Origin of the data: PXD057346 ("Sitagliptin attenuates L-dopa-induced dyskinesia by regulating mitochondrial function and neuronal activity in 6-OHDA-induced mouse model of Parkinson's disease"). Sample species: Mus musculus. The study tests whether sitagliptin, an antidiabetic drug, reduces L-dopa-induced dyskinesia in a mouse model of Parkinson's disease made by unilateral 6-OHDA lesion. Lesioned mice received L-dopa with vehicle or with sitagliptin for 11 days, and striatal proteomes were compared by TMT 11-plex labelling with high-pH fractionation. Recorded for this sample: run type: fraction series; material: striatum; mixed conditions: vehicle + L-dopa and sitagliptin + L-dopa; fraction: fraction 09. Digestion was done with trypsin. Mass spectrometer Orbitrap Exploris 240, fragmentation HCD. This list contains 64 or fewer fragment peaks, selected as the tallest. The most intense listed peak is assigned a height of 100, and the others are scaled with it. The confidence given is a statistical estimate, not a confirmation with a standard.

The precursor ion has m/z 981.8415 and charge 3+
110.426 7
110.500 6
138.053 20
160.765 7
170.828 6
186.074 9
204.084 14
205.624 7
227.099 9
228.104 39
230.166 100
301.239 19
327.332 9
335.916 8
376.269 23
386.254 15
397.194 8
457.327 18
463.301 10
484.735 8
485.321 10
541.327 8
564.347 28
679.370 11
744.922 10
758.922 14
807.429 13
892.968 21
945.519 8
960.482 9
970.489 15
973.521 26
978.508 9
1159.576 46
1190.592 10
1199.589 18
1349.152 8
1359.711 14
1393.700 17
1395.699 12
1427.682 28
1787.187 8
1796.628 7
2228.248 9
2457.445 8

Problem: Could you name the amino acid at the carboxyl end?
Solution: K (lysine).

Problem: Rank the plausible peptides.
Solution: (tmt)-VGVGTC(cam)GIADK(tmt)PMTQYQDTSK(tmt), probability 0.99

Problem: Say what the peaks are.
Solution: 230.17 -> tag ion; 301.24 -> a(1); 376.27 -> y(1); 386.25 -> b(2); 457.33 -> a(3); 463.30 -> y(2); 485.32 -> b(3); 564.35 -> y(3); 679.37 -> y(4); 758.92 -> b(11)++; 807.43 -> y(5); 892.97 -> y(11)++; 945.52 -> a(8); 970.49 -> y(6); 973.52 -> b(8); 978.51 -> b(15)-H2O++; 1159.58 -> b(10); 1190.59 -> b(18)++; 1199.59 -> y(8); 1427.68 -> y(10)

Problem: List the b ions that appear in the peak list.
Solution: b2, b3, b8, b10, b11 and b18.